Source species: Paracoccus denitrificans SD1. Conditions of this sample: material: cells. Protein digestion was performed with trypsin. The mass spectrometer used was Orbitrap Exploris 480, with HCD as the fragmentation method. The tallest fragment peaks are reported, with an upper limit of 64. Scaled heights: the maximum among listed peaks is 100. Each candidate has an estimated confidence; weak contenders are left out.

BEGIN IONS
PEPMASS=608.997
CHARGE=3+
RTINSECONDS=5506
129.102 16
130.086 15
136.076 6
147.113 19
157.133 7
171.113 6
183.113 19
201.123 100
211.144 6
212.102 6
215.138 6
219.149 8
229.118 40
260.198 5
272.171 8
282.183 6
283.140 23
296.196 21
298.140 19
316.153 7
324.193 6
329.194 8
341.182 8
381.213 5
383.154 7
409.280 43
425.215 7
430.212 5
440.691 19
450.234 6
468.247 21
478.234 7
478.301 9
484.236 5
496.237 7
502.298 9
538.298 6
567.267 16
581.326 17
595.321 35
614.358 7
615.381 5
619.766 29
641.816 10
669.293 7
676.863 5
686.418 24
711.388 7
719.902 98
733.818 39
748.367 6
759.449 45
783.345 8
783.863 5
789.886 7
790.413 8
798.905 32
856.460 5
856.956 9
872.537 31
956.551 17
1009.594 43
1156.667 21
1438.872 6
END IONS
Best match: LDSAPNAFHLGFLLGPR
Confidence in the match: very high
Modified residues: none; Molecular formula: C85H129N23O22; Theoretical neutral mass: 1823.9683 Da; Matched intensity: 49%; Cleavages seen: 12 of 16; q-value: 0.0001; From protein: Single-stranded-DNA-specific exonuclease RecJ (Pden_1877, A1B378); Position in protein: 279-295; Protein's organism: Paracoccus denitrificans; Precursor neutral mass: 1823.969 Da; Residues the ladder does not order: G11-L14, P16-R17
Fragment assignments:
171.113 → int. LG
201.123 → a2
212.102 → int. PN
229.118 → b2
272.171 → y2
283.140 → int. APN
298.140 → b3-H2O
316.153 → b3
329.194 → y3
430.212 → int. PNAF
484.236 → b5
567.267 → int. PNAFH
614.358 → y11++
711.388 → y13-NH3++
719.902 → y13++
759.449 → y7
790.413 → y15-NH3++
856.460 → y16++
856.956 → y16++ isotope
872.537 → y8
1009.594 → y9
1156.667 → y10